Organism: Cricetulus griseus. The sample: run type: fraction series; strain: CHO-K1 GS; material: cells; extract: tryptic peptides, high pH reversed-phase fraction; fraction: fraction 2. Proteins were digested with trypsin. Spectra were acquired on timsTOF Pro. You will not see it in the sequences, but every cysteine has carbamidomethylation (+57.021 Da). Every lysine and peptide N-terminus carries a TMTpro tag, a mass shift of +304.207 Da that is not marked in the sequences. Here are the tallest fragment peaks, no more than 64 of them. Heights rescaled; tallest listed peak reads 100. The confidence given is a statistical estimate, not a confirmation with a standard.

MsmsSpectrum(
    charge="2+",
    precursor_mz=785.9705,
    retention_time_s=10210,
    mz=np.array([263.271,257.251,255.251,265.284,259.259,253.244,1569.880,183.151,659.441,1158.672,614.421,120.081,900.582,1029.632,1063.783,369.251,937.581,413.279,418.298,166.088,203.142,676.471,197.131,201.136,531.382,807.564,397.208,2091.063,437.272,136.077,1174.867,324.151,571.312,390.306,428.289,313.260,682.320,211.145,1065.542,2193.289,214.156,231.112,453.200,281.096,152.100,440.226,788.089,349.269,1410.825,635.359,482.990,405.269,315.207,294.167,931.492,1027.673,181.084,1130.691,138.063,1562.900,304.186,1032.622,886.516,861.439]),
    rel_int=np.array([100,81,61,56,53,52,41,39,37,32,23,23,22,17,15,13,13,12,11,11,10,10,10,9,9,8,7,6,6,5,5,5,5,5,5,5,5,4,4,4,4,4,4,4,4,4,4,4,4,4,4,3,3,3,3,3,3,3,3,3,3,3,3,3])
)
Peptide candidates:
1. ILQQIEEPLAL 0.99
Mods: only the fixed ones | Elemental formula: C66[13C]7H124N14[15N]2O21 | Precursor error: -2.4 ppm | Intensity explained: 17% | Cleavages seen: 7 of 10 | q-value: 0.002 | Order taken from the database: Q4-I5, P8-L9, A10-L11
Fragment ions: y_2 = 203.142, a_1 = 390.306, y_4 = 413.279, b_1 = 418.298, b_2 = 531.382, b_3 = 659.441, b_5 = 900.582, b_6 = 1029.632, b_7 = 1158.672